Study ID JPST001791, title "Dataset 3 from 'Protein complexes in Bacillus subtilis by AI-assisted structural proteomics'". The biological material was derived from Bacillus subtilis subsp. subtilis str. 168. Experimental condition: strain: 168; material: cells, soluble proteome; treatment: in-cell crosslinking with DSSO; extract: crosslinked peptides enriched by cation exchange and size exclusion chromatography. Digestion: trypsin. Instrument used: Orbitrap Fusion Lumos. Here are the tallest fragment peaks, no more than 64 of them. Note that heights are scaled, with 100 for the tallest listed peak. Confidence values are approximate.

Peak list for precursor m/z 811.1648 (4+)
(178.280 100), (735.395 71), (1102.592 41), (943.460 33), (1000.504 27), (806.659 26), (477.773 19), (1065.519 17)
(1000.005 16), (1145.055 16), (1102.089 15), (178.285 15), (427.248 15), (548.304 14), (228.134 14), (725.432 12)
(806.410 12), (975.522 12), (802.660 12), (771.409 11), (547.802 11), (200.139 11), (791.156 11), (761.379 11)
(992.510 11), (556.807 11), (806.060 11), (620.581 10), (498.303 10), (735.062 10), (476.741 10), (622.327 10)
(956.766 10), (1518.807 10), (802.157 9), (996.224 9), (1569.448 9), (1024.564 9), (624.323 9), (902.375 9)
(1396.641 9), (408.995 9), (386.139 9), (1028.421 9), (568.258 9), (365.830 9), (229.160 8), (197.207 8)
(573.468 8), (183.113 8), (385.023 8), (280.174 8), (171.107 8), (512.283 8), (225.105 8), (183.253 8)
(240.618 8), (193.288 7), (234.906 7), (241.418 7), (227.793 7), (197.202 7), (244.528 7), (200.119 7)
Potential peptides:
- RLVEVQQTSAMLTTFNEVDMTAVM(ox)NLRK: 0.45
- RLVEVQQTSAMLTTFNEVDM(ox)TAVMNLRK: 0.40
Observed mass: 3240.630 Da
Peak annotations for the first candidate: 943.46 y16²⁺ | 1000.01 y17²⁺ +L | 1065.52 y18²⁺ +M | 498.30 b4 | 725.43 b6 +VQ | 427.25 b7²⁺ +Q | 477.77 b8²⁺ +T | 556.81 b10²⁺ +SA | 622.33 b11²⁺ +M | 200.14 y3-NH3²⁺ | 512.28 b9-H2O²⁺ | 547.80 b10-H2O²⁺ | 771.41 b14-NH3²⁺ | 806.66 precursor-H2O⁴⁺ | 548.30 b10-H2O²⁺ 13C | 1000.50 y17²⁺ 13C